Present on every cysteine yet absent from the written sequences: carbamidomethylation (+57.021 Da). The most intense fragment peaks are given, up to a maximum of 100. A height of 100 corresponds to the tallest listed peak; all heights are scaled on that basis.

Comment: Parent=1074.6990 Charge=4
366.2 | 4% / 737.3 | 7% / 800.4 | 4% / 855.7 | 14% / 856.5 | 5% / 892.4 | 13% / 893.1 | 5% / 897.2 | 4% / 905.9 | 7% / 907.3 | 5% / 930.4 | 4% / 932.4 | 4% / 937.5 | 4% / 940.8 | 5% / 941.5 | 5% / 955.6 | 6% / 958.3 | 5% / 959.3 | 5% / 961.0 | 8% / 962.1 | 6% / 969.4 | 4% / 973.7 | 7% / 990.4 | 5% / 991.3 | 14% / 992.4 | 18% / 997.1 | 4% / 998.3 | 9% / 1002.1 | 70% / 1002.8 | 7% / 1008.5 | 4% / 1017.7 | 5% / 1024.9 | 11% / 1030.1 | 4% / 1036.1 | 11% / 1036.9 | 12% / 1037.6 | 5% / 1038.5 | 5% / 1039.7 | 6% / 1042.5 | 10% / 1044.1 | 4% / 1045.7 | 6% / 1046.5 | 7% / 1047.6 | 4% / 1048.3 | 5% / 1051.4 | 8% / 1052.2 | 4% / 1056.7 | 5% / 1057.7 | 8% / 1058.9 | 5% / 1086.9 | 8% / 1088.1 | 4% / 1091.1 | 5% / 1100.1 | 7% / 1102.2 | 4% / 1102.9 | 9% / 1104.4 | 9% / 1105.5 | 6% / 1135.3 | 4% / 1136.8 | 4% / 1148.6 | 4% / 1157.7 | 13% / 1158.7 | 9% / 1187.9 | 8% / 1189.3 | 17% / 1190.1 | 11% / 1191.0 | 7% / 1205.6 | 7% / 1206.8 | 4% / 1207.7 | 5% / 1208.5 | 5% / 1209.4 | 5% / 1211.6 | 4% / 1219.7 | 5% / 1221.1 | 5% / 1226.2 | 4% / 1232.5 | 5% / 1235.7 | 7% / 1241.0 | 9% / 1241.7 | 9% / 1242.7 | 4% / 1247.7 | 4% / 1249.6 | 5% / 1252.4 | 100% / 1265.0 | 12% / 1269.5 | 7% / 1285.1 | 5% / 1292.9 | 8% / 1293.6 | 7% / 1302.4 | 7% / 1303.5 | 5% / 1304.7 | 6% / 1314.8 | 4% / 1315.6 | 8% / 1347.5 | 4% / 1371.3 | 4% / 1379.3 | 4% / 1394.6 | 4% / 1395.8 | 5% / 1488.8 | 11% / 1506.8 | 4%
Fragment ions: y6 (737.3) | y15^2 (855.7) | y20^2 (1157.7) | y26^3 (992.4) | y33^3 (1241.0) | b8 (892.4) | b9 (991.3) | b10 (1104.4) | b11 (1205.6) | b10+i (1105.5)
Best hit: ALTCEPGYVLTDGECTDVDECVTGTHNCQAGFSCQNTK with an M+1 precursor, moderate; or ALTCEPGYVLTDGECTDVDECVTGTHN(deam)CQAGFSCQNTK, very low

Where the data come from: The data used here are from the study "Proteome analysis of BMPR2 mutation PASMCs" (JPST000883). The origin of the sample is Mus musculus. The sample: material: pulmonary artery smooth muscle cells; treatment: hypoxia. Protein digestion was performed with trypsin. The data come from Orbitrap Fusion ETD. Fragments were measured at unit resolution, so match them within 0.5 m/z.